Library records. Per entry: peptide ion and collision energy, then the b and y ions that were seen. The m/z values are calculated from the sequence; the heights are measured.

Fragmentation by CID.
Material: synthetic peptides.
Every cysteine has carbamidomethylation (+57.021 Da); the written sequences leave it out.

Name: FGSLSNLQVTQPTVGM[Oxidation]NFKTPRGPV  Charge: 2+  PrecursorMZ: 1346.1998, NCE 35
428.2616 / 5 <y4>
492.2453 / 1 <b5>
525.3143 / 29 <y5>
626.3621 / 14 <y6>
719.3723 / 2 <b7>
754.4570 / 13 <y7>
847.4308 / 3 <b8>
901.5254 / 10 <y8>
946.4993 / 12 <b9>
1015.5684 / 6 <y9>
1043.5593 / 7 <y19(2+)>
1047.5470 / 6 <b10>
1084.0463 / 3 <b20(2+)>
1100.5808 / 6 <y20(2+)>
1132.5726 / 2 <b21(2+)>
1144.0968 / 5 <y21(2+)>
1162.6038 / 5 <y10>
1175.6055 / 20 <b11>
1200.6388 / 5 <y22(2+)>
1210.6232 / 15 <b22(2+)>
1219.6252 / 43 <y11>
1239.1339 / 8 <b23(2+)>
1272.6583 / 37 <b12>
1272.6655 / 37 <y24(2+)>
1287.6603 / 7 <b24(2+)>
1318.6936 / 12 <y12>
1419.7413 / 4 <y13>
1472.7744 / 13 <b14>
1516.7941 / 100 <y14>
1644.8527 / 12 <y15>
1745.9003 / 34 <y16>
1844.9688 / 8 <y17>
1937.9426 / 2 <b18>
1973.0273 / 13 <y18>

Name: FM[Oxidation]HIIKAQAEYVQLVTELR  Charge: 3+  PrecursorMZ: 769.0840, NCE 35
273.1307 / 1 <b4(2+)>
288.2030 / 20 <y2>
295.1111 / 5 <b2>
309.1845 / 1 <y5(2+)>
393.7202 / 1 <b6(2+)>
417.2456 / 18 <y3>
429.7558 / 6 <y7(2+)>
432.1700 / 7 <b3>
479.2900 / 4 <y8(2+)>
493.2680 / 5 <b8(2+)>
518.2933 / 66 <y4>
528.7866 / 9 <b9(2+)>
545.2541 / 15 <b4>
560.8217 / 3 <y9(2+)>
593.3079 / 29 <b10(2+)>
617.3617 / 86 <y5>
625.3430 / 2 <y10(2+)>
658.3381 / 26 <b5>
660.8615 / 9 <y11(2+)>
674.8395 / 74 <b11(2+)>
724.3738 / 96 <b12(2+)>
724.8908 / 96 <y12(2+)>
730.4457 / 66 <y6>
760.4094 / 11 <y13(2+)>
786.4331 / 2 <b6>
788.4030 / 52 <b13(2+)>
824.4568 / 13 <y14(2+)>
844.9451 / 100 <b14(2+)>
857.4702 / 6 <b7>
858.5043 / 82 <y7>
880.9989 / 35 <y15(2+)>
894.4793 / 77 <b15(2+)>
937.5410 / 20 <y16(2+)>
945.0031 / 30 <b16(2+)>
957.5728 / 32 <y8>
985.5288 / 8 <b8>
1006.0704 / 60 <y17(2+)>
1009.5244 / 22 <b17(2+)>
1056.5659 / 4 <b9>
1066.0664 / 23 <b18(2+)>
1079.5881 / 1 <y18(2+)>
1120.6361 / 19 <y9>
1185.6085 / 10 <b10>
1249.6787 / 6 <y10>
1320.7158 / 6 <y11>
1348.6719 / 5 <b11>
1447.7402 / 4 <b12>
1448.7744 / 5 <y12>
1519.8115 / 1 <y13>
1647.9065 / 1 <y14>
1760.9905 / 1 <y15>

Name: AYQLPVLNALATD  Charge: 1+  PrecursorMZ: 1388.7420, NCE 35
419.2137 / 1 <y4>
490.2508 / 1 <y5>
573.3031 / 4 <b5>
604.2937 / 1 <y6>
672.3715 / 6 <b6>
717.3777 / 7 <y7>
785.4556 / 21 <b7>
899.4985 / 12 <b8>
913.4989 / 49 <y9>
970.5356 / 43 <b9>
1026.5830 / 19 <y10>
1083.6198 / 81 <b10>
1154.6416 / 100 <y11>
1154.6569 / 100 <b11>
1255.7045 / 84 <b12>
1317.7048 / 1 <y12>

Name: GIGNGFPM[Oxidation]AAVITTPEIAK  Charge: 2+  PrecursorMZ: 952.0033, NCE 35
331.2340 / 2 <y3>
342.1772 / 1 <b4>
399.1987 / 5 <b5>
460.2766 / 1 <y4>
486.2922 / 1 <y9(2+)>
521.8108 / 1 <y10(2+)>
546.2671 / 2 <b6>
557.3293 / 15 <y5>
643.3198 / 1 <b7>
658.3770 / 9 <y6>
679.3734 / 14 <y13(2+)>
752.9077 / 3 <y14(2+)>
759.4247 / 17 <y7>
781.4183 / 1 <y15(2+)>
790.3552 / 1 <b8>
838.4398 / 2 <y16(2+)>
861.3923 / 2 <b9>
866.9506 / 8 <y17(2+)>
872.5088 / 26 <y8>
923.4926 / 1 <y18(2+)>
932.4294 / 2 <b10>
971.5771 / 13 <y9>
1031.4979 / 6 <b11>
1042.6143 / 10 <y10>
1113.6514 / 5 <y11>
1144.5819 / 7 <b12>
1245.6296 / 3 <b13>
1260.6868 / 3 <y12>
1346.6772 / 6 <b14>
1357.7396 / 100 <y13>
1443.7301 / 1 <b15>
1504.8080 / 3 <y14>
1561.8295 / 3 <y15>
1572.7727 / 1 <b16>
1685.8567 / 2 <b17>
1732.8938 / 1 <y17>
1756.8938 / 1 <b18>

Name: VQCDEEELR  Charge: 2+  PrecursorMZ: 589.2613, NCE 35
175.1190 / 1 <y1>
228.1343 / 20 <b2>
288.2030 / 6 <y2>
338.1690 / 1 <y5(2+)>
388.1649 / 7 <b3>
395.6825 / 1 <y6(2+)>
417.2456 / 5 <y3>
475.6978 / 4 <y7(2+)>
503.1919 / 3 <b4>
539.7271 / 20 <y8(2+)>
546.2882 / 6 <y4>
632.2344 / 2 <b5>
675.3308 / 7 <y5>
761.2770 / 2 <b6>
790.3577 / 18 <y6>
890.3196 / 3 <b7>
950.3884 / 100 <y7>
1003.4037 / 3 <b8>
1078.4470 / 1 <y8>

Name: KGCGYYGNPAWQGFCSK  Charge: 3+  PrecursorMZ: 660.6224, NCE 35
202.0916 / 1 <b4(2+)>
234.1448 / 2 <y2>
363.6656 / 2 <y6(2+)>
365.1549 / 1 <b6(2+)>
393.6656 / 1 <b7(2+)>
394.1755 / 18 <y3>
403.1758 / 1 <b4>
450.6871 / 6 <b8(2+)>
456.7053 / 36 <y7(2+)>
492.2238 / 1 <y8(2+)>
499.2134 / 17 <b9(2+)>
534.7320 / 80 <b10(2+)>
540.7502 / 79 <y9(2+)>
541.2439 / 79 <y4>
566.2391 / 6 <b5>
597.7717 / 8 <y10(2+)>
598.2654 / 95 <y5>
626.2824 / 13 <y11(2+)>
627.7717 / 99 <b11(2+)>
691.8010 / 63 <b12(2+)>
707.8141 / 5 <y12(2+)>
720.3117 / 27 <b13(2+)>
726.3239 / 72 <y6>
729.3025 / 4 <b6>
786.3239 / 6 <b7>
789.3457 / 2 <y13(2+)>
793.8459 / 11 <b14(2+)>
817.8564 / 1 <y14(2+)>
873.8612 / 12 <b15(2+)>
897.8718 / 4 <y15(2+)>
900.3669 / 46 <b8>
912.4033 / 100 <y7>
917.3773 / 13 <b16(2+)>
926.3825 / 6 <y16(2+)>
983.4404 / 2 <y8>
997.4196 / 2 <b9>
1068.4568 / 46 <b10>
1080.4932 / 8 <y9>
1194.5360 / 1 <y10>
1254.5360 / 1 <b11>

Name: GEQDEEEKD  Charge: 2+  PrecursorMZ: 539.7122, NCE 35
187.0713 / 10 <b2>
262.1397 / 37 <y2>
315.1299 / 7 <b3>
325.1374 / 2 <y5(2+)>
391.1823 / 14 <y3>
430.1569 / 7 <b4>
446.6802 / 59 <y7(2+)>
473.1935 / 100 <b8(2+)>
511.2014 / 13 <y8(2+)>
520.2249 / 18 <y4>
559.1995 / 9 <b5>
649.2675 / 7 <y5>
688.2421 / 8 <b6>
764.2945 / 33 <y6>
817.2846 / 57 <b7>
892.3530 / 23 <y7>
945.3796 / 13 <b8>

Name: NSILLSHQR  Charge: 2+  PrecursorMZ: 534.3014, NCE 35
175.1190 / 5 <y1>
202.0822 / 7 <b2>
264.1379 / 1 <y4(2+)>
303.1775 / 13 <y2>
315.1663 / 55 <b3>
320.6799 / 4 <y5(2+)>
377.2219 / 11 <y6(2+)>
383.2163 / 5 <b7(2+)>
428.2504 / 25 <b4>
433.7640 / 46 <y7(2+)>
440.2365 / 39 <y3>
447.2456 / 2 <b8(2+)>
477.2800 / 19 <y8(2+)>
527.2685 / 83 <y4>
541.3344 / 2 <b5>
628.3665 / 5 <b6>
640.3525 / 84 <y5>
753.4366 / 100 <y6>
765.4254 / 7 <b7>
866.5207 / 14 <y7>
893.4839 / 8 <b8>
953.5527 / 1 <y8>

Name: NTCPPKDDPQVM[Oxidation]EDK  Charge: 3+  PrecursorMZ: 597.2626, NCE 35
196.0948 / 1 <y3(2+)>
216.0979 / 5 <b2>
262.1397 / 4 <y2>
319.1467 / 1 <y5(2+)>
376.1285 / 9 <b3>
383.1760 / 1 <y6(2+)>
391.1823 / 1 <y3>
407.1816 / 1 <b7(2+)>
431.7024 / 19 <y7(2+)>
464.6951 / 3 <b8(2+)>
473.1813 / 1 <b4>
489.2159 / 1 <y8(2+)>
513.2215 / 1 <b9(2+)>
538.2177 / 3 <y4>
546.7293 / 1 <y9(2+)>
570.2341 / 8 <b5>
577.2507 / 7 <b10(2+)>
610.7768 / 1 <y10(2+)>
626.7850 / 2 <b11(2+)>
637.2861 / 4 <y5>
659.3032 / 4 <y11(2+)>
700.3027 / 2 <b12(2+)>
707.8296 / 100 <y12(2+)>
765.3447 / 3 <y6>
787.8449 / 61 <y13(2+)>
813.3560 / 2 <b7>
822.3375 / 1 <b14(2+)>
838.3687 / 2 <y14(2+)>
862.3975 / 12 <y7>
928.3829 / 5 <b8>
977.4244 / 1 <y8>
1025.4357 / 1 <b9>
1092.4514 / 1 <y9>
1153.4943 / 1 <b10>
1252.5626 / 1 <b11>
1317.5991 / 1 <y11>